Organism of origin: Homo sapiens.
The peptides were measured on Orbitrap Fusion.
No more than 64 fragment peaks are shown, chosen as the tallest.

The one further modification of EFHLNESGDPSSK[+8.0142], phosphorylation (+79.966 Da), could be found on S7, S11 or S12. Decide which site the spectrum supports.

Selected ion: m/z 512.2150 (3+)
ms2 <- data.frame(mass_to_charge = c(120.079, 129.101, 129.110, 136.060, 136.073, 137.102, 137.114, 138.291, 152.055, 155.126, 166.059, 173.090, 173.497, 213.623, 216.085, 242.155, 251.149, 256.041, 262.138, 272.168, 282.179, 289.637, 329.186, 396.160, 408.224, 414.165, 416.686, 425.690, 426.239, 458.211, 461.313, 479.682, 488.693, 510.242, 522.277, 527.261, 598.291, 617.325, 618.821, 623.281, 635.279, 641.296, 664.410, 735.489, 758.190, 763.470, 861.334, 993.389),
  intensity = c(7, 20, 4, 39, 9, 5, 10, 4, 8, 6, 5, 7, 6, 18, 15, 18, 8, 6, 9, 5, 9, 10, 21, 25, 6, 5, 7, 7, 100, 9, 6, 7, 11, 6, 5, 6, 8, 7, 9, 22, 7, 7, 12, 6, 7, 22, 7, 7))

There is a fit between y4++ at 213.623, y3 at 329.186 and y4 at 426.239 and S7, and none between y4++ at 213.623, y3 at 329.186 and y4 at 426.239 and S11. Agreement with y2 at 242.155, y3 at 329.186 and y4 at 426.239 is found for S7 but not for S12. The peptide is EFHLNES[+79.9663]GDPSSK[+8.0142], with the modification on S7.

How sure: confident
Assigned peaks: 120.08 imm(F), 137.11 y1-H2O, 155.13 y1, 213.62 y4++, 242.16 y2, 251.15 int HL, 329.19 y3, 396.16 b3-H2O, 408.22 y4-H2O, 414.17 b3, 426.24 y4, 527.26 b4, 598.29 y6, 623.28 b5-H2O, 641.30 b5